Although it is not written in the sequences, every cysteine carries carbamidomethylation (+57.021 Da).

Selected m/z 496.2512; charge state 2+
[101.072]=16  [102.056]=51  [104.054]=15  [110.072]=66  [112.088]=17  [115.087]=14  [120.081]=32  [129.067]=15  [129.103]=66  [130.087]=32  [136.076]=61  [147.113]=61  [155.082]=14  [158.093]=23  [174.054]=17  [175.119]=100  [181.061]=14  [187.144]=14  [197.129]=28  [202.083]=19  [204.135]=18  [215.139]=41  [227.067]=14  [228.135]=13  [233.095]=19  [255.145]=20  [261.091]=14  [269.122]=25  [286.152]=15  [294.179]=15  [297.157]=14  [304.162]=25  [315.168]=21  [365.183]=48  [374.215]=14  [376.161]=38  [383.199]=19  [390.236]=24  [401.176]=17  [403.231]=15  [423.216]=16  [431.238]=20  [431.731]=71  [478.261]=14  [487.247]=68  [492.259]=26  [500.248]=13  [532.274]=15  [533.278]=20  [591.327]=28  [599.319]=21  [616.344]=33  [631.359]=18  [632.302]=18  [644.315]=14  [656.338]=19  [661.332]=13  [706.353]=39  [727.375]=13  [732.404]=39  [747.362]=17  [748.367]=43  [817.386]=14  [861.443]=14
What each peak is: 175.119 y(1) | 492.259 y(3) | 591.327 y(4) | 706.353 y(5) | 431.731 y(6)++ | 286.152 b(2) | 401.176 b(3) | 500.248 b(4) | 599.319 b(5) | 817.386 b(6) | 158.093 y(1)-NH3 | 376.161 y(2)-NH3 | 423.216 y(6)-NH3++ | 269.122 b(2)-NH3 | 102.056 a(1) | 487.247 precursor-H2O++ | 112.088 imm. R-NH3
Assignment: ERDVVW(+31.99)R
Certainty: 90%
Runners-up: none in contention
Modifications: dioxidation on W6
Precursor error: -0.4 ppm
Cleavages seen: 6 of 6
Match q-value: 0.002
Species: Homo sapiens

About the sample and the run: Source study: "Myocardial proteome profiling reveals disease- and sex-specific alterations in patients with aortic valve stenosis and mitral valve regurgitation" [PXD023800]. Sample from Homo sapiens. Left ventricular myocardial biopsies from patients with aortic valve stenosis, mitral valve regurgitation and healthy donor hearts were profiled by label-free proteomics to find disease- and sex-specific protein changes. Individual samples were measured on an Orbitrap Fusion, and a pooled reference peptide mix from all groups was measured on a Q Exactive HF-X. Conditions of this sample: run type: pooled QC; method: Q Exactive HF-X, label-free data-dependent acquisition, unfractionated. Digested with trypsin. How were the ions fragmented? By HCD.